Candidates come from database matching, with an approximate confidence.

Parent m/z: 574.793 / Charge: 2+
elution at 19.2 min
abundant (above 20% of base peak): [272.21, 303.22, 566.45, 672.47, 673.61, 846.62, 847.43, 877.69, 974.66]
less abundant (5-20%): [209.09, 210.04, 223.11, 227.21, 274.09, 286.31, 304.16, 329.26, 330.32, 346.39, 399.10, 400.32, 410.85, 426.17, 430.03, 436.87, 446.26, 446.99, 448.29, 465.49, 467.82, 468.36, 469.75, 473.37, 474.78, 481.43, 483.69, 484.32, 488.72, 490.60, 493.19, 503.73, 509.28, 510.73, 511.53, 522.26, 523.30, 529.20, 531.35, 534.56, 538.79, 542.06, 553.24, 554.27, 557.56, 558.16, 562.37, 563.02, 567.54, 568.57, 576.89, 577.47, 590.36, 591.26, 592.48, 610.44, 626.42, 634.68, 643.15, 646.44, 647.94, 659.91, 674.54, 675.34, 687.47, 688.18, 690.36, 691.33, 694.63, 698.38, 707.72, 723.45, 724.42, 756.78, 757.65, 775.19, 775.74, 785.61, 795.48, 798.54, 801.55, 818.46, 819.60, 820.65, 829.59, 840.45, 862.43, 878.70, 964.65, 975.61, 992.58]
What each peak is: b2 = 272.21; y2-NH3 = 286.31; y2 = 303.22; b3 = 329.26; b4 = 426.17; b5 = 523.30; y5 = 626.42; y6 = 723.45; b8 = 846.62; b8 13C = 847.43; y8 = 877.69; y8 13C = 878.70; b9 = 974.66; b9 13C = 975.61; y9 = 992.58
Sequence: RDGPPPPEQR
Chance of being right: 99%
Modified residues: none | Formula: C48H77N17O16 | Calculated mass: 1147.5734 Da | Explained intensity: 31% | Bonds covered: 7 of 9 | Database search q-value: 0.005 | Measured neutral mass: 1147.571 Da

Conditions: Sample: Arabidopsis thaliana. Experimental condition: genotype: DCS4 overexpression (Flag tag); treatment: immunoprecipitation bait DCS4 (Flag tag). For digestion, trypsin was used. Fragmentation by HCD; spectra measured on Orbitrap Fusion. Fragment tolerance: 0.5 m/z.